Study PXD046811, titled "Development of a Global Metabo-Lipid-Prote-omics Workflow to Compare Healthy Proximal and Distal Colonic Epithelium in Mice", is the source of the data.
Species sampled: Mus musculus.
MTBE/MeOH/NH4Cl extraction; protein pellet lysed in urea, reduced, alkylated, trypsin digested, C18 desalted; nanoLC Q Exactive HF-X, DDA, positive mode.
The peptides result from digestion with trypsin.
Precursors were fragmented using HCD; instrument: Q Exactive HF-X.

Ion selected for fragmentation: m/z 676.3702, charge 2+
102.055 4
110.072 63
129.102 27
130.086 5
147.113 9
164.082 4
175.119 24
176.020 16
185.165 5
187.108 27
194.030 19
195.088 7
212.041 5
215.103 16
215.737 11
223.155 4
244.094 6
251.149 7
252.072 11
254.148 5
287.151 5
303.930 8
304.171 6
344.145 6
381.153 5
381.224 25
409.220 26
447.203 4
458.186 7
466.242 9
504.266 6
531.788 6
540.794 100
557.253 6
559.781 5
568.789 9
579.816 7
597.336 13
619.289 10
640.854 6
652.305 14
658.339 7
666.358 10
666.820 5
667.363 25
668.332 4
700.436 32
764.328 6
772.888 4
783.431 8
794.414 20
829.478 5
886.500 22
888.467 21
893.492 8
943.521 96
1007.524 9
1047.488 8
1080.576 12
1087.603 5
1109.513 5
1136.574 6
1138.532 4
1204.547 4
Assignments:
- 175.119: y1 +R
- 700.436: y6
- 829.478: y7 +E
- 886.500: y8 +G
- 943.521: y9 +G
- 1080.576: y10 +H
- 540.794: y10²⁺
- 597.336: y11²⁺ +L
- 640.854: y12²⁺ +S
- 409.220: b4
- 466.242: b5 +G
- 652.305: b7 +GE
- 531.788: y10-H2O²⁺
- 254.148: b3-H2O
- 381.224: a4
- 667.363: prec-H2O²⁺
- 195.088: HG internal
- 223.155: LH-CO internal
- 244.094: GGE internal
- 251.149: LH internal
- 381.153: HGGE internal
- 102.055: Imm-E
- 110.072: Imm-H
What it could be: {"ASLHGGEPTTIIR": "99%"}
Formula: C58H98N18O19 | Matched intensity: 59% | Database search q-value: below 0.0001 | Neutral mass: 1350.726 Da | Order taken from the database: P8-I12